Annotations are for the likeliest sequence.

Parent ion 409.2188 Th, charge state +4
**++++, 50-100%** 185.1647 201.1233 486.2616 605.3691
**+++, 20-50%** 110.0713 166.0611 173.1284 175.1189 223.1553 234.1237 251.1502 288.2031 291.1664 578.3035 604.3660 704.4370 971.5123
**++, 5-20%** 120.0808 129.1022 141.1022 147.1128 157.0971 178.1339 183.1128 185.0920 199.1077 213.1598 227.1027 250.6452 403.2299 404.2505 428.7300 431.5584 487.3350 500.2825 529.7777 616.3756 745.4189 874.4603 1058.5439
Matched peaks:
* 147.1128 = y1 +K
* 487.3350 = y3 +K[Propionyl]R
* 616.3756 = y4 +E
* 745.4189 = y5 +E
* 874.4603 = y6 +E
* 971.5123 = y7 +P
* 486.2616 = y7 2+
* 1058.5439 = y8 +S
* 529.7777 = y8 2+
* 578.3035 = y9 2+ +P
* 431.5584 = y10 3+ +H
* 129.1022 = y1-H2O
* 428.7300 = y6-H2O 2+
* 201.1233 = a2
* 110.0713 = H immonium
Candidate sequences: {"DLLHPSPEEEK[Propionyl]RK": "strong"}
Theoretical neutral mass: 1632.8471 Da
Precursor error: -0.6 ppm
Matched intensity: 39%
Protein: Small ribosomal subunit protein eS27 (RPS27, P42677)
Taxon: Homo sapiens
Measured neutral mass: 1632.846 Da
Residues the ladder does not order: D1-L3, K11-R12

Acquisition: Species in the dataset: Escherichia coli and Homo sapiens. Sample conditions: strain: A549; material: cells; treatment: no fixation; dose: 1 mM labeling reagent; time: 30 min labeling; medium: Ham's F-12K with 10% FBS. Protease used: trypsin. The instrument was Orbitrap Eclipse, and the fragmentation method was HCD.